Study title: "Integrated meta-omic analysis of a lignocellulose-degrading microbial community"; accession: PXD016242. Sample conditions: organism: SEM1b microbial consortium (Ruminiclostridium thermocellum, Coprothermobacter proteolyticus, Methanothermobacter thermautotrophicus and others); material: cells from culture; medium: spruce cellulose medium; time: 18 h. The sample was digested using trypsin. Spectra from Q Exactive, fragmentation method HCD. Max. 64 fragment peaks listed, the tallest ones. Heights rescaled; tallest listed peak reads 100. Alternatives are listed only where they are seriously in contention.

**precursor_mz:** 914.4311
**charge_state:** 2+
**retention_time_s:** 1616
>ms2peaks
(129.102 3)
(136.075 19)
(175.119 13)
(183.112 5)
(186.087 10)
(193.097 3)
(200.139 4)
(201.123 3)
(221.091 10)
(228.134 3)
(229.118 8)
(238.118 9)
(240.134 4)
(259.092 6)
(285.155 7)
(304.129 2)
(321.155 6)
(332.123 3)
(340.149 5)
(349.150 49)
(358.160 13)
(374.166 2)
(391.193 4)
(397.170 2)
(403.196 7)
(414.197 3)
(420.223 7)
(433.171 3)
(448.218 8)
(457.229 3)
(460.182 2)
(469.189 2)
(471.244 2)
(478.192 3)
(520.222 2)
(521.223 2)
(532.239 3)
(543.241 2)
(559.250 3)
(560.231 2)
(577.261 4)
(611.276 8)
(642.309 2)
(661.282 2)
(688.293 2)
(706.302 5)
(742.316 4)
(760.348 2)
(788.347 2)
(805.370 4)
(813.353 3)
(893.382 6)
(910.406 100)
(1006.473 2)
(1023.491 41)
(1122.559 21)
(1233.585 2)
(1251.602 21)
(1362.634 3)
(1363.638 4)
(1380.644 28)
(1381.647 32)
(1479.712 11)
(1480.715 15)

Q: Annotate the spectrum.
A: 175.12 (y1 +R); 391.19 (y3 +SE); 611.28 (y5 +GY); 742.32 (y6 +M); 813.35 (y7 +A); 910.41 (y8 +P); 1023.49 (y9 +L); 1122.56 (y10 +V); 1251.60 (y11 +E); 1380.64 (y12 +E); 1479.71 (y13 +V); 221.09 (b2 +YG); 349.15 (b3 +Q); 448.22 (b4 +V); 577.26 (b5 +E); 706.30 (b6 +E); 805.37 (b7 +V); 374.17 (y3-NH3); 893.38 (y8-NH3); 1006.47 (y9-NH3); 1233.59 (y11-H2O); 1362.63 (y12-H2O); 332.12 (b3-NH3); 559.25 (b5-H2O); 560.23 (b5-NH3); 688.29 (b6-H2O); 788.35 (b7-NH3); 193.10 (a2); 321.16 (a3); 420.22 (a4); 186.09 (internal GQ); 200.14 (internal QV-CO); 201.12 (internal VE-CO); 228.13 (internal QV); 229.12 (internal VE); 259.09 (internal EE); 285.16 (internal GQV); 340.15 (internal VEE-H2O); 358.16 (internal VEE); 414.20 (internal GQVE); 457.23 (internal VEEV); 471.24 (internal EEVL); 520.22 (internal PAMGY); 136.08 (Y immonium); 1363.64 (y12-H2O isotope); 1381.65 (y12 isotope); 1480.72 (y13 isotope)

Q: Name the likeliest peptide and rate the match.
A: YGQVEEVLPAMGYSER
Confidence: very high

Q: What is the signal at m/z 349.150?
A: m/z 349.150 is due to b3, that is, the first 3 residues (YGQ), charge 1+.